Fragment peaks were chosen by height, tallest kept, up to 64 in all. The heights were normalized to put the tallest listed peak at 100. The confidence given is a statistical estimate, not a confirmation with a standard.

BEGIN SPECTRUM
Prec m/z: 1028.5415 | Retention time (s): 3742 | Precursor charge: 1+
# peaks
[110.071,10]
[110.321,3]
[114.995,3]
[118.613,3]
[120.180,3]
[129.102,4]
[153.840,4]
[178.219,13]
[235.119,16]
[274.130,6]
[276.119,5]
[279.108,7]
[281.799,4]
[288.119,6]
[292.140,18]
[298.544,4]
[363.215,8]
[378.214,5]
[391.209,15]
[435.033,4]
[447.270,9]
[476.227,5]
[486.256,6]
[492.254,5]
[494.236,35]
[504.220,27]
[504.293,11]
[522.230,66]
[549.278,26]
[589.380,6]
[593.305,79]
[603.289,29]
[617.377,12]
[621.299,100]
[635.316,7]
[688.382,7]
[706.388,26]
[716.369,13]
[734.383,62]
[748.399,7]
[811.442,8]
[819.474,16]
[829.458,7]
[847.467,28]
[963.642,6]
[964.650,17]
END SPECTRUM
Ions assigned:
110.07,immonium H
235.12,internal PH
288.12,b3
292.14,internal GPH
391.21,internal GPHV
447.27,internal PHVL
494.24,a5
504.22,b5-H2O
522.23,b5
593.31,a6
603.29,b6-H2O
621.30,b6
706.39,a7
716.37,b7-H2O
734.38,b7
819.47,a8
829.46,b8-H2O
847.47,b8
Plausible peptides:
1. TEGPHVLLY, confident
Elemental formula: C48H73N11O14 | Calculated mass: 1027.5338 Da | Mass error: +0.4 ppm | Matched intensity: 74% | Backbone bonds with an ion: 5 of 8 | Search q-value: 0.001 | Neutral mass: 1027.534 Da

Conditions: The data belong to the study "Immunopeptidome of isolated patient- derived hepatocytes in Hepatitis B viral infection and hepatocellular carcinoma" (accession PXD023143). The sample is from Homo sapiens. Conditions of this sample: extract: HLA-I bound peptides (immunoprecipitation). Enzyme: none (no digestion step). Instrument used: Orbitrap Fusion Lumos. Fragmentation used: HCD.